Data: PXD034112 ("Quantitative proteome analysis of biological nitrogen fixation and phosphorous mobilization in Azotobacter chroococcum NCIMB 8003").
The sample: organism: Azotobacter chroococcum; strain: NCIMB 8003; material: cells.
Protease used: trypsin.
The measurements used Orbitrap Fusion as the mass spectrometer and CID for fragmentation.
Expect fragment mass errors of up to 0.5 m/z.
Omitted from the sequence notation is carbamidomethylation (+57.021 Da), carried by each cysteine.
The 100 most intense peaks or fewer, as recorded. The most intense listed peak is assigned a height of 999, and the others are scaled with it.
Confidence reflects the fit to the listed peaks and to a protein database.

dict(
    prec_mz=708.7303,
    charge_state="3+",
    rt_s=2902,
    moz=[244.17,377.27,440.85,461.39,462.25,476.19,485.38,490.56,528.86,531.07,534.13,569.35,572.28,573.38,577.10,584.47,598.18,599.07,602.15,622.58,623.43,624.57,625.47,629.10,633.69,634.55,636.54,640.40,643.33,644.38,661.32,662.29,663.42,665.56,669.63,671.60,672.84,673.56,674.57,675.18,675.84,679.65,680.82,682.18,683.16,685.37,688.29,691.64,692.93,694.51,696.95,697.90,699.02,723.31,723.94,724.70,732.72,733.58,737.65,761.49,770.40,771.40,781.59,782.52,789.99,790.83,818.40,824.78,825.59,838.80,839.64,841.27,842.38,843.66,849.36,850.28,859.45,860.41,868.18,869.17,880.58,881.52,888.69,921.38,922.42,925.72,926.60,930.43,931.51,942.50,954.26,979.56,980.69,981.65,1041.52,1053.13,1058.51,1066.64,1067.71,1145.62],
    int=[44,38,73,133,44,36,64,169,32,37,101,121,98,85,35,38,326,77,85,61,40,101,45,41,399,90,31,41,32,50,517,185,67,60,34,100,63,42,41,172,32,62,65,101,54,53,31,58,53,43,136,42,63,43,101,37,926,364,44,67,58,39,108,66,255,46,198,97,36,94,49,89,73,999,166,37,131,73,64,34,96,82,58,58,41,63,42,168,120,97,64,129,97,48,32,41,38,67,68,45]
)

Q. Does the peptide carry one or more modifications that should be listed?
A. No reportable modification.

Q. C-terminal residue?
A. It is alanine (A).

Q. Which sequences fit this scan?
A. LLRPAMVVVSKAPTPSSDGQA
Match probability: 0.99

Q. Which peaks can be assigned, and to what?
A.
661.32,y7
859.45,y9
930.43,y10
1058.51,y11
1145.62,y12
781.59,b7
880.58,b8
979.56,b9
490.56,b9++
1066.64,b10
534.13,b10++
598.18,b11++
682.18,b13++
732.72,b14++
824.78,b16++
643.33,y7-H2O
624.57,b12-H2O++
633.69,b12++ or y19+++
662.29,y7 M+1
782.52,b7 M+1
860.41,y9 M+1
931.51,y10 M+1
980.69,b9 M+1